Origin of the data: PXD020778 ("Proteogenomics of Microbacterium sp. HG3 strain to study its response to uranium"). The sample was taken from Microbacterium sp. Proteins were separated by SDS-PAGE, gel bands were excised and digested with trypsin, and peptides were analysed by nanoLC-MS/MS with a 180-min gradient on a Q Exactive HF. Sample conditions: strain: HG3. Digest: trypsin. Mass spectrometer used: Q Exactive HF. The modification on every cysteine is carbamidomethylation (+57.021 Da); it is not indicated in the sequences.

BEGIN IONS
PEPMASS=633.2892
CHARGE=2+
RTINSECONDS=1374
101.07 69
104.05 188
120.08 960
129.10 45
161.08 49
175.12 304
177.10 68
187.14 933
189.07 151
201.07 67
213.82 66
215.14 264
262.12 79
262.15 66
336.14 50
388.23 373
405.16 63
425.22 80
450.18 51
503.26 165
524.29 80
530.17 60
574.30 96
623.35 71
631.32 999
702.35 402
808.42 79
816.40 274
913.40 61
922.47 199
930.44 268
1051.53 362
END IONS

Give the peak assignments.
y1 175.12 | y4 388.23 | y5 503.26 | y6 574.30 | y7 631.32 | y8 702.35 | y9 816.40 | y10 930.44 | b2 189.07 | b3 336.14 | b4 450.18 | a2 161.08 | int. FN 262.12 | Imm-M 104.05 | Imm-F 120.08

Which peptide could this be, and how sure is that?
#1 MGFNNAGADAAAR	very strong, 99%

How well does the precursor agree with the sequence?
The m/z calculates to 633.2882, so the error is +1.6 ppm.

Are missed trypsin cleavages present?
No, none.